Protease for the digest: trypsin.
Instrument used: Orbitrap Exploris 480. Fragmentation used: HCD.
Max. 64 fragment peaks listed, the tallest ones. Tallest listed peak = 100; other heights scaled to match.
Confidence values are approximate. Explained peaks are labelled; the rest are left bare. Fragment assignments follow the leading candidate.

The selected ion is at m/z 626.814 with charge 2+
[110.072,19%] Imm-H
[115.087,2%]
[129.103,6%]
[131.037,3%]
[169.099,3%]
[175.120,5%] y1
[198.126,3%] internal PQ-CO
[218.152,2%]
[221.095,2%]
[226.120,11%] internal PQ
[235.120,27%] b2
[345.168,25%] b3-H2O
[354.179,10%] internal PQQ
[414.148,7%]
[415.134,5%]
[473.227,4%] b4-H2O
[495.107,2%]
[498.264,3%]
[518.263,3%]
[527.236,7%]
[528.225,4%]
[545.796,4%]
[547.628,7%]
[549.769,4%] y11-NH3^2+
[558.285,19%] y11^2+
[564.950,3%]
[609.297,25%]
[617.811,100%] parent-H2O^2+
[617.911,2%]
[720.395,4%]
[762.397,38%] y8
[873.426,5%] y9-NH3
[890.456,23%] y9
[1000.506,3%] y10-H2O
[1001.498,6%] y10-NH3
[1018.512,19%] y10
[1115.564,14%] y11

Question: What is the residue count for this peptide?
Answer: Its length is 12 residues.

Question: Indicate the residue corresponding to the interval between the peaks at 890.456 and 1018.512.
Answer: With a residue mass of 128.059, glutamine (Q) matches the gap of 128.056.

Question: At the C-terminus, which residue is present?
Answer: Arginine (R).

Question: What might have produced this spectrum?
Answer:
  HPQQPFGSAAGR (near certain)

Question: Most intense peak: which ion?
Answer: m/z 617.811 represents parent-H2O^2+, namely the whole peptide after loss of water.

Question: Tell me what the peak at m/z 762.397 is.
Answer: The ion y8 gives the peak at m/z 762.397; it corresponds to the last 8 residues (PFGSAAGR), charge 1+.

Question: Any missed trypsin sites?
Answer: Missed sites: 0.

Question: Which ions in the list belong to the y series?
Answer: y1, y8, y9, y10 and y11.